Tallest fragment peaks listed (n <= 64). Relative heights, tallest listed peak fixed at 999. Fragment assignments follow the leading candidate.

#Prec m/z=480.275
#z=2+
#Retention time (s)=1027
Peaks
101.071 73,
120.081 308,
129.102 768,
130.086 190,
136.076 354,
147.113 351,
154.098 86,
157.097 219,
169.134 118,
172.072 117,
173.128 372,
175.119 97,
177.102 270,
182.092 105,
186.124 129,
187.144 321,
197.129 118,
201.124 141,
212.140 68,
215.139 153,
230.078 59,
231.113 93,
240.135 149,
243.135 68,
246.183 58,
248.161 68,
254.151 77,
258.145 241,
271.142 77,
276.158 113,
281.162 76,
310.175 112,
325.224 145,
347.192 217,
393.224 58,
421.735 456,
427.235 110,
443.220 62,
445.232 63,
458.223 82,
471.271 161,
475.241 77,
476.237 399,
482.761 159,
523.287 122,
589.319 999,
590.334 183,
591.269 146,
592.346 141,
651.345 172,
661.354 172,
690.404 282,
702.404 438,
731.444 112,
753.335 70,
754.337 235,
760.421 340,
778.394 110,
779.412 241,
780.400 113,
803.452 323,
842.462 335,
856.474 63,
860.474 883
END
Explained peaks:
147.113	y1
276.158	y2
347.192	y3
476.237	y4
589.319	y5
702.404	y6
803.452	y7
860.474	y8
157.097	b2
258.145	b3
130.086	y1-NH3
458.223	y4-H2O
393.224	y7-H2O++
842.462	y8-H2O
421.735	y8-H2O++
240.135	b3-H2O
129.102	a2
471.271	precursor-H2O++
187.144	internal TI-CO
197.129	internal TI-H2O
215.139	internal TI
243.135	internal IE
Sequence: VGTIIEAEK (99%)
Matched intensity: 54% | Bond coverage: 8 of 8 | Protein: Methionine--tRNA ligase (metG, F0RBD4) | Protein's organism: Cellulophaga lytica | Residues the ladder does not order: none

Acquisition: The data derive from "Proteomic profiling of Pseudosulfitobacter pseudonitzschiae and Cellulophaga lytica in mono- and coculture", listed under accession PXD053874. Species listed for the study: Cellulophaga lytica and Pseudosulfitobacter pseudonitzschiae. Experimental condition: material: cells from agar colonies; medium: RMAR agar (1.2% agar). Digestion of the proteins employed trypsin. Fragment spectra were generated by HCD and measured on Orbitrap Exploris 480.